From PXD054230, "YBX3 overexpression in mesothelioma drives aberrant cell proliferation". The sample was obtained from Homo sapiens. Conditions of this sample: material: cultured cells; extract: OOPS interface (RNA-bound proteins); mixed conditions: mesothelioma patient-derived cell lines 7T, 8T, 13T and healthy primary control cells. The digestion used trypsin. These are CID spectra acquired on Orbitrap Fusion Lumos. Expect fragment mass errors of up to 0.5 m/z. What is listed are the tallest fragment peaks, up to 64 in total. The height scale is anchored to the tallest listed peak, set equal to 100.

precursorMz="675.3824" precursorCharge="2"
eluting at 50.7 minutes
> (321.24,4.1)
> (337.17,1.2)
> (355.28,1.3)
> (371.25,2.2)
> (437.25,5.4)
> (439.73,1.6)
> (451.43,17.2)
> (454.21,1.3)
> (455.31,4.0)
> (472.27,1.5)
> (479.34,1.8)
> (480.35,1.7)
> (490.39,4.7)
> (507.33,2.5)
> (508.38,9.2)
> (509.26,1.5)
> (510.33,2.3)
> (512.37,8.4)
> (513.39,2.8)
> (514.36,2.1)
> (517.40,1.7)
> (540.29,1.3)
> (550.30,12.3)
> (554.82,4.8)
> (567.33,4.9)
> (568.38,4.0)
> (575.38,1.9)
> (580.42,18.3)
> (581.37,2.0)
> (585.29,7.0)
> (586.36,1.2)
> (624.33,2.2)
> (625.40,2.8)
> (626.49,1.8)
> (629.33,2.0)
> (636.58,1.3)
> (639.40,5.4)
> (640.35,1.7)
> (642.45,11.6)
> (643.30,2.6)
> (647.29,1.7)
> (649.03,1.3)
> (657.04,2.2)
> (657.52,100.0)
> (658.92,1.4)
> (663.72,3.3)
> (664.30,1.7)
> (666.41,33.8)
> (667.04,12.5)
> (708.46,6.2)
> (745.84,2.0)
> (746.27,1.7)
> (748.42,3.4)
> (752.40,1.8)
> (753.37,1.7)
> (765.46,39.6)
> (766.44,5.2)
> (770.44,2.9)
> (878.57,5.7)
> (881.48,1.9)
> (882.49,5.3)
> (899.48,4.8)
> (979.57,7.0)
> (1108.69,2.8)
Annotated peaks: [(451.43, "y_1"), (580.42, "y_2"), (708.46, "y_3"), (765.46, "y_4"), (878.57, "y_5"), (979.57, "y_6"), (490.39, "y_6(2+)"), (1108.69, "y_7"), (554.82, "y_7(2+)"), (371.25, "b_3"), (585.29, "b_5"), (642.45, "b_6"), (770.44, "b_7"), (899.48, "b_8"), (748.42, "y_4-NH3"), (455.31, "b_4-NH3"), (567.33, "b_5-H2O"), (624.33, "b_6-H2O"), (625.40, "b_6-NH3"), (882.49, "b_8-NH3"), (666.41, "prec-H2O(2+)"), (581.37, "y_2+i"), (586.36, "b_5+i"), (643.30, "b_6+i"), (766.44, "y_4+i")]
Candidates:
#1 QLETLGQEK[+304.2071] (prob. 99%)
Formula: C52[13C]7H101N13[15N]2O20; Mass error: -1.5 ppm; Share of listed intensity explained: 48%; Backbone bonds with an ion: 7 of 8; Source protein: Keratin, type II cytoskeletal 8 (KRT8, P05787); Residues: 150-158